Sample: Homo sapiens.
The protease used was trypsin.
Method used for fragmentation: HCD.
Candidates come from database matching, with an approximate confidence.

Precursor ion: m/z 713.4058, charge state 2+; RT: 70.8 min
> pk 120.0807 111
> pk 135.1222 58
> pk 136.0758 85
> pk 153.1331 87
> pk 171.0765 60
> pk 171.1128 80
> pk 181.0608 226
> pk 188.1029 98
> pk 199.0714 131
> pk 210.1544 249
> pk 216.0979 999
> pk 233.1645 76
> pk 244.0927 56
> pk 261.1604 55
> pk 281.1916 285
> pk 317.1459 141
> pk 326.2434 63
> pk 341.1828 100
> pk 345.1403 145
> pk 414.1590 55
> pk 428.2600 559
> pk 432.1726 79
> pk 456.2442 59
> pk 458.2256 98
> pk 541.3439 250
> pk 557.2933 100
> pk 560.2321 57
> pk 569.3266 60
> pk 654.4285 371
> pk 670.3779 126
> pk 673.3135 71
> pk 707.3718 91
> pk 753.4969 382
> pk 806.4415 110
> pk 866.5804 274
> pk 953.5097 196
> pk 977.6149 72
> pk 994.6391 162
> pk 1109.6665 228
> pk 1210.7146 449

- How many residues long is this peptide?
  Peptide length = 13 residues.

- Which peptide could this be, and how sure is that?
  SQTDQLVLIFAGK[Label:13C(6)], almost certain, 99%

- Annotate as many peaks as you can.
  153.1331 = y1, 210.1544 = y2, 281.1916 = y3, 428.2600 = y4, 541.3439 = y5, 654.4285 = y6, 753.4969 = y7, 866.5804 = y8, 994.6391 = y9, 1109.6665 = y10, 1210.7146 = y11, 216.0979 = b2, 317.1459 = b3, 432.1726 = b4, 560.2321 = b5, 673.3135 = b6, 135.1222 = y1-H2O, 977.6149 = y9-NH3, 199.0714 = b2-NH3, 414.1590 = b4-H2O, 188.1029 = a2, 233.1645 = internal IF-CO, 244.0927 = internal DQ, 261.1604 = internal IF, 326.2434 = internal LVL, 345.1403 = internal QTD, 456.2442 = internal DQLV, 458.2256 = internal TDQL, 120.0807 = immonium F

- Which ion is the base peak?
  It is b2 at m/z 216.0979: the first 2 residues (SQ), charge 1+.

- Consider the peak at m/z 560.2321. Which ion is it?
  Peak m/z 560.2321 -> b5: the first 5 residues (SQTDQ), charge 1+.

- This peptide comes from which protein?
  Ubiquilin-2 (UBQLN2, Q9UHD9), residues 67 to 79.